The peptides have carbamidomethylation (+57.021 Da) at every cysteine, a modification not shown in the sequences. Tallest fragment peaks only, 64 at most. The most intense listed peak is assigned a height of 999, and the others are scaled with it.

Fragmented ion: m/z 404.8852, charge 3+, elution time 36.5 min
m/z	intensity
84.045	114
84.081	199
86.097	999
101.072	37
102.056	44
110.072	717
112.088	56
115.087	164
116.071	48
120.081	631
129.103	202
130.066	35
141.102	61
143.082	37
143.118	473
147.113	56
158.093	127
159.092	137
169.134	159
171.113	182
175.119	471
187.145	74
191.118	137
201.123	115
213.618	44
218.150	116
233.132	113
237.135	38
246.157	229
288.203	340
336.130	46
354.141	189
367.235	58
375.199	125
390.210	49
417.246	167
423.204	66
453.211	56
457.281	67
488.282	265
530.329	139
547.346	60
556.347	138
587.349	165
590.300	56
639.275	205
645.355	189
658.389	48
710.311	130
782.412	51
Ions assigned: 84.05 = E-H2O immonium, 86.10 = L/I immonium, 102.06 = E immonium, 110.07 = H immonium, 112.09 = R-NH3 immonium, 158.09 = y1-NH3, 175.12 = y1, 233.13 = a2, 288.20 = y2, 367.24 = b4-CH4SO, 417.25 = y3, 530.33 = y4, 645.36 = y5, 782.41 = y6
Possible sequences:
* M[+15.9949]LAVHDLEIR, probability 0.99
PTMs: oxidation on M1 | Molecular formula: C52H89N15O16S | Calculated monoisotopic mass: 1211.6332 Da | Error: +0.4 ppm | Explained intensity: 43% | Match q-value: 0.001 | Residues the ladder does not order: M1-V4
Likely interfering peptide: KAGLSVAVLEAR/3 at m/z 405.25, with 246.16 = y2, 375.20 = y3, 488.28 = y4, 556.35 = b6, 587.35 = y5, 658.39 = y6

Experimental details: Sample source (organism): Microbacterium sp. Digestion: trypsin. The instrument was Q Exactive HF.